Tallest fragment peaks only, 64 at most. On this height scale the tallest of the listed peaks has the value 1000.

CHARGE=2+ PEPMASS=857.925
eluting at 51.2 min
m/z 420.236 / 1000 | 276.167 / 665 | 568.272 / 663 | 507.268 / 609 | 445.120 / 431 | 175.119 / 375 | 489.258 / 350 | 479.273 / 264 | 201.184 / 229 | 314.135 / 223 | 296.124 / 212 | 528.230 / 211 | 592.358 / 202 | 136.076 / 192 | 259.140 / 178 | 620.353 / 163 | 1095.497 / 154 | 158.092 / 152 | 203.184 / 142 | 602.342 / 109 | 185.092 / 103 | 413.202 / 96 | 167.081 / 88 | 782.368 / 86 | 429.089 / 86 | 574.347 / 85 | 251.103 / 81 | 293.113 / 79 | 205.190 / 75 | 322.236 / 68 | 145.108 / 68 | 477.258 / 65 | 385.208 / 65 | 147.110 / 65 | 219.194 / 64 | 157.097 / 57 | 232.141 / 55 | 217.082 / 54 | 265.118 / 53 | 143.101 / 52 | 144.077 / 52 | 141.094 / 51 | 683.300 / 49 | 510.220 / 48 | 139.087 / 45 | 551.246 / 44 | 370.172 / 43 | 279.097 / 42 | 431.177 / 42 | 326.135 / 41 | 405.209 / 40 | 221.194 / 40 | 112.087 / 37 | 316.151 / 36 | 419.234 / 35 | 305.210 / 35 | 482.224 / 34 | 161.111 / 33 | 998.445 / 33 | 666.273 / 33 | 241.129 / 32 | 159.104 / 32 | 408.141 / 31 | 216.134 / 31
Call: [iTRAQ8plex]-DSIPSEVDYETR
Probability: 99%
Not ruled out: none found
PTMs: an iTRAQ 8-plex tag on the N-terminus | Theoretical neutral mass: 1713.8364 Da | Intensity explained: 78% | Backbone bonds with an ion: 10 of 11 | Source protein: ubiquitinyl hydrolase 1 (Usp24, A0A8I6A2B7) | Protein positions: 1238-1249
Ion assignments:
m/z 420.236 / 1000 = b1 | 276.167 / 665 = y2 | 568.272 / 663 = y4 | 507.268 / 609 = b2 | 445.120 / 431 = n/a | 175.119 / 375 = y1 | 489.258 / 350 = b2-H2O | 479.273 / 264 = a2 | 201.184 / 229 = n/a | 314.135 / 223 = PSE internal | 296.124 / 212 = PSE-H2O internal | 528.230 / 211 = PSEVD internal | 592.358 / 202 = a3 | 136.076 / 192 = imm(Y) | 259.140 / 178 = y2-NH3 | 620.353 / 163 = b3 | 1095.497 / 154 = y9 | 158.092 / 152 = y1-NH3 | 203.184 / 142 = n/a | 602.342 / 109 = b3-H2O | 185.092 / 103 = PS internal | 413.202 / 96 = PSEV internal | 167.081 / 88 = PS-H2O internal | 782.368 / 86 = y6 | 429.089 / 86 = n/a | 574.347 / 85 = n/a | 251.103 / 81 = DY-CO internal | 293.113 / 79 = YE internal | 205.190 / 75 = n/a | 322.236 / 68 = n/a | 145.108 / 68 = n/a | 477.258 / 65 = n/a | 385.208 / 65 = SIPS internal | 147.110 / 65 = n/a | 219.194 / 64 = n/a | 157.097 / 57 = PS-CO internal | 232.141 / 55 = n/a | 217.082 / 54 = SE internal | 265.118 / 53 = YE-CO internal | 143.101 / 52 = n/a | 144.077 / 52 = n/a | 141.094 / 51 = n/a | 683.300 / 49 = y5 | 510.220 / 48 = n/a | 139.087 / 45 = n/a | 551.246 / 44 = y4-NH3 | 370.172 / 43 = n/a | 279.097 / 42 = DY internal | 431.177 / 42 = SEVD internal | 326.135 / 41 = n/a | 405.209 / 40 = y3 | 221.194 / 40 = n/a | 112.087 / 37 = imm(R-NH3) | 316.151 / 36 = SEV internal | 419.234 / 35 = n/a | 305.210 / 35 = whole tag | 482.224 / 34 = n/a | 161.111 / 33 = n/a | 998.445 / 33 = y8 | 666.273 / 33 = y5-NH3 | 241.129 / 32 = n/a | 159.104 / 32 = n/a | 408.141 / 31 = DYE internal | 216.134 / 31 = n/a

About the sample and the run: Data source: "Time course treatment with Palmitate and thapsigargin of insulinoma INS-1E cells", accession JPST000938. Sampled organism(s): Rattus rattus. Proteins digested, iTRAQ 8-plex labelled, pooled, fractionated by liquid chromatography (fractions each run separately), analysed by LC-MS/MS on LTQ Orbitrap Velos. The sample: material: INS-1E insulinoma cells; strain: INS-1E. Cleaved with trypsin. Run on LTQ Orbitrap Velos, fragmented with HCD.